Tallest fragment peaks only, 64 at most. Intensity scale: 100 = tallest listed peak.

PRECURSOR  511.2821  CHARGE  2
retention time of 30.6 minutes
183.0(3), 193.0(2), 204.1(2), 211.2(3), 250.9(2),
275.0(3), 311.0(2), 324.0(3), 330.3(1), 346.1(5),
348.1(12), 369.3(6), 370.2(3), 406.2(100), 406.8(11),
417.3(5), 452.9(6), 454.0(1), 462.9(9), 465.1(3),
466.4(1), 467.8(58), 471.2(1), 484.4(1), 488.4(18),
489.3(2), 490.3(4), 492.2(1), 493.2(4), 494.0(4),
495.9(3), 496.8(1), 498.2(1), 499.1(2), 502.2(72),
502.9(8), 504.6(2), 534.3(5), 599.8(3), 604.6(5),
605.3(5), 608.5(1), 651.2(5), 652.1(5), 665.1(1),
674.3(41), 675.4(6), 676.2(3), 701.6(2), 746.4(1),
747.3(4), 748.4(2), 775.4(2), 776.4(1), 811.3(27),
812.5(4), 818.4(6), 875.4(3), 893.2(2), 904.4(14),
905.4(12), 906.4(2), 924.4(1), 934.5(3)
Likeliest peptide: PLHWAAAAGK
Certainty: 0.99
Mods: none
Theoretical neutral mass: 1020.5505 Da
Matched intensity: 62%
Source protein: Ankyrin repeat domain-containing protein 55 (ANKRD55, Q3KP44)
Protein's organism: Homo sapiens
Order not fixed by the main ion series: none
Fragment ions: 204.1 y2, 275.0 y3, 346.1 y4, 488.4 y6, 674.3 y7, 811.3 y8, 406.2 y8(2+), 462.9 y9(2+), 211.2 b2, 348.1 b3, 534.3 b4, 605.3 b5, 747.3 b7, 818.4 b8, 875.4 b9, 193.0 b2-H2O, 502.2 precursor-H2O(2+), 489.3 y6 M+1, 675.4 y7 M+1, 748.4 b7 M+1, 812.5 y8 M+1

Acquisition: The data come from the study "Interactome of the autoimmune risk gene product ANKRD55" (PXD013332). The material is from Homo sapiens. Proteins were proteolysed with trypsin. Frag. method: CID. Fragment tolerance: 0.5 m/z.